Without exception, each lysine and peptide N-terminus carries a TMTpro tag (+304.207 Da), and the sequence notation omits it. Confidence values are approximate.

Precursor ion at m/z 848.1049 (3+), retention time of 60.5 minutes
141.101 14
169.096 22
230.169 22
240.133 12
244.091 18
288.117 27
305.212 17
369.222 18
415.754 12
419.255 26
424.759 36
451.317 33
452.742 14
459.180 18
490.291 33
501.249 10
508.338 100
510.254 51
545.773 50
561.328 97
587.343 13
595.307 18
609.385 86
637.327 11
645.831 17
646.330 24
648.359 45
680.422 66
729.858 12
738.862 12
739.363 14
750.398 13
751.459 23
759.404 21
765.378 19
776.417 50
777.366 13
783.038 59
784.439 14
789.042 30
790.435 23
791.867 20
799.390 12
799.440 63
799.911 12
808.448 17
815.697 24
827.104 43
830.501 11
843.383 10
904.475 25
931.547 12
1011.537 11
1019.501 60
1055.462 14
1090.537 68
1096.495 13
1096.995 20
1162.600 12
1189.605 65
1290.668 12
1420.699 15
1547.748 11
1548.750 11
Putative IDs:
- NAASQQDAVTEGAM(+15.99)PAATGK - almost certain
Theoretical neutral mass: 2541.2990 Da
Mass error: -2.4 ppm
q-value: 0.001
Interpreted peaks: 141.10 -> int PA-CO, 169.10 -> int PA, 240.13 -> int PAA, 244.09 -> int QD, 288.12 -> int TEG, 305.21 -> intact tag, 415.75 -> y_6-H2O++, 419.26 -> b_1+, 424.76 -> y_6++, 451.32 -> y_1+, 459.18 -> int SQQD, 490.29 -> b_2+, 508.34 -> y_2+, 561.33 -> b_3+, 609.39 -> y_3+, 648.36 -> b_4+, 680.42 -> y_4+, 751.46 -> y_5+, 776.42 -> b_5+, 830.50 -> y_6-H2O+, 904.48 -> b_6+, 931.55 -> y_7-CH4SO+, 1019.50 -> b_7+, 1090.54 -> b_8+, 1189.61 -> b_9+, 1547.75 -> b_13+, 1548.75 -> b_13+ isotope

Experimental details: Recorded for this sample: fraction: 5. The enzyme used for digestion was trypsin. How were the ions fragmented? By HCD.